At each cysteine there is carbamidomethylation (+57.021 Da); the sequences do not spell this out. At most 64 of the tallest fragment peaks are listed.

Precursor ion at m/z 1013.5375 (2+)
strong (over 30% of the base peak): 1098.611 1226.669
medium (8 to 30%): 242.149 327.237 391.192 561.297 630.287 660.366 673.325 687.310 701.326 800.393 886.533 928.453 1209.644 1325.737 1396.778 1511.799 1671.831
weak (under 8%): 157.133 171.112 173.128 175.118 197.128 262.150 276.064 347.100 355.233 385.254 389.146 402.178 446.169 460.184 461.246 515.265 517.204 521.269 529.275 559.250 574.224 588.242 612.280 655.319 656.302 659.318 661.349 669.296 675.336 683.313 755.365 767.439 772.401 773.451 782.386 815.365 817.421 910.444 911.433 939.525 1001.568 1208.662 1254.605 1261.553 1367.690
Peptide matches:
- LGAICDAVQPDLIVGIESR (confidence 0.99)
Mods: only the fixed ones; Cleavages seen: 16 of 18; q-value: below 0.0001; Order taken from the database: L1-G2, G15-I16
Annotated peaks:
y(1) 175.118
y(2) 262.150
y(3) 391.192
y(5) 561.297
y(6) 660.366
y(7) 773.451
y(8) 886.533
y(9) 1001.568
y(10) 1098.611
y(11) 1226.669
y(12) 1325.737
y(13) 1396.778
y(14) 1511.799
y(15) 1671.831
b(2) 171.112
b(3) 242.149
b(4) 355.233
b(5) 515.265
b(6) 630.287
b(7) 701.326
b(8) 800.393
b(9) 928.453
y(11)-H2O 1208.662
y(11)-NH3 1209.644
b(6)-H2O 612.280
b(7)-H2O 683.313
b(8)-H2O 782.386
b(9)-H2O 910.444
b(9)-NH3 911.433
a(4) 327.237
a(8) 772.401
int. CD 276.064
int. CDA 347.100
int. ICD 389.146
int. GAIC 402.178
int. CDAV 446.169
int. AICD 460.184

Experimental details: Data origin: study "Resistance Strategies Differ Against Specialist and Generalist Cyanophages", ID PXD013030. Experimental condition: organism: Synechococcus; treatment: cyanophage infection. The enzyme used for digestion was trypsin. Fragmentation was carried out by HCD, with Q Exactive as the instrument.